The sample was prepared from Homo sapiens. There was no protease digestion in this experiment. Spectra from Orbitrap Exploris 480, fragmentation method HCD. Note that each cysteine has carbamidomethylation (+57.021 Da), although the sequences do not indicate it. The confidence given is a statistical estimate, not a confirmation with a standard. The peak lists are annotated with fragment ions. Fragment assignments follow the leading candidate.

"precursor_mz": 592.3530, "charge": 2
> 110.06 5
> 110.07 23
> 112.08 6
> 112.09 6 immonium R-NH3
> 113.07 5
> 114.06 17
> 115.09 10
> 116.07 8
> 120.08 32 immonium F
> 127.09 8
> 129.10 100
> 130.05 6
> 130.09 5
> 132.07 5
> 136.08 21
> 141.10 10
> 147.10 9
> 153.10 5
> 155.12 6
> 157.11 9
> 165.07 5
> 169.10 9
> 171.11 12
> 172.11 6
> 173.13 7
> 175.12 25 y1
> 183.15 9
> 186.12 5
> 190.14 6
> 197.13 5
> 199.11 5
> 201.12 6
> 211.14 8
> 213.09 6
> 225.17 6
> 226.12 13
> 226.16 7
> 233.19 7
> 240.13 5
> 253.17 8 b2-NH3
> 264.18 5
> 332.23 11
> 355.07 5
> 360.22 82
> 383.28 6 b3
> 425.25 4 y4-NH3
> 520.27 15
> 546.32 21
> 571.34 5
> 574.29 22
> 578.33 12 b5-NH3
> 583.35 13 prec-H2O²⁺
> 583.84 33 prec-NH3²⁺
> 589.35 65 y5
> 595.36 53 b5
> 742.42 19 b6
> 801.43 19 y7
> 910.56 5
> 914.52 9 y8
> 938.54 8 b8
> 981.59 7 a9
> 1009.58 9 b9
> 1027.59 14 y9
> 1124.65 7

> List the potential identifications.
RLIPDFPVAR, 99%

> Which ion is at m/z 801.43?
m/z 801.43 represents y7, namely the last 7 residues (PDFPVAR), charge 1+.

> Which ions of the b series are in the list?
b3, b5, b6, b8 and b9.

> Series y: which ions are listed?
y1, y5, y7, y8 and y9.

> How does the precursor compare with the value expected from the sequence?
The computed m/z is 592.3509; the error is therefore +3.5 ppm.